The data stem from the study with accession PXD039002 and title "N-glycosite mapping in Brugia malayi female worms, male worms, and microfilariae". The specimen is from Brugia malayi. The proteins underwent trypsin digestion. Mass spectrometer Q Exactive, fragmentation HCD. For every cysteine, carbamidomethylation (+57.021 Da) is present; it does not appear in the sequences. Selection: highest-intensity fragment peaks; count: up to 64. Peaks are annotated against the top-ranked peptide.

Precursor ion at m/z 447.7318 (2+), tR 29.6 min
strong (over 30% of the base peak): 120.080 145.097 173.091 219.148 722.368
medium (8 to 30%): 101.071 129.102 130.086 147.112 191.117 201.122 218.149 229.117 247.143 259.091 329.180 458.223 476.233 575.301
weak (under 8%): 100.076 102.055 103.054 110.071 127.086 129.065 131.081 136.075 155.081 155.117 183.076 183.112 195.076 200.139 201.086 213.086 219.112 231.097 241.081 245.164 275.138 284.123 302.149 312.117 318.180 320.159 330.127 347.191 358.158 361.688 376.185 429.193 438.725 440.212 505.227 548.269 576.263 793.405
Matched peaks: 147.112 is y1, 218.149 is y2, 347.191 is y3, 476.233 is y4, 575.301 is y5, 722.368 is y6, 361.688 is y6²⁺, 793.405 is y7, 173.091 is b2, 320.159 is b3, 548.269 is b5, 129.102 is y1-H2O, 130.086 is y1-NH3, 200.139 is y2-H2O, 201.122 is y2-NH3, 329.180 is y3-H2O, 458.223 is y4-H2O, 155.081 is b2-H2O, 302.149 is b3-H2O, 145.097 is a2, 438.725 is p-H2O²⁺, 183.076 is internal EA-H2O, 191.117 is internal AF-CO, 201.086 is internal EA, 219.112 is internal AF, 219.148 is internal FV-CO, 229.117 is internal VE, 231.097 is internal EE-CO, 241.081 is internal EE-H2O, 247.143 is internal FV, 259.091 is internal EE, 312.117 is internal EEA-H2O, 318.180 is internal AFV, 330.127 is internal EEA, 358.158 is internal VEE, 376.185 is internal FVE, 429.193 is internal VEEA, 505.227 is internal FVEE, 102.055 is immonium E, 120.080 is immonium F
Best candidate: TAFVEEAK
Chance of being right: 99%
Not ruled out: -
Chemical formula: C40H63N9O14; Calculated mass: 893.4494 Da; Precursor error: -0.4 ppm; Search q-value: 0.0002; Measured neutral mass: 893.449 Da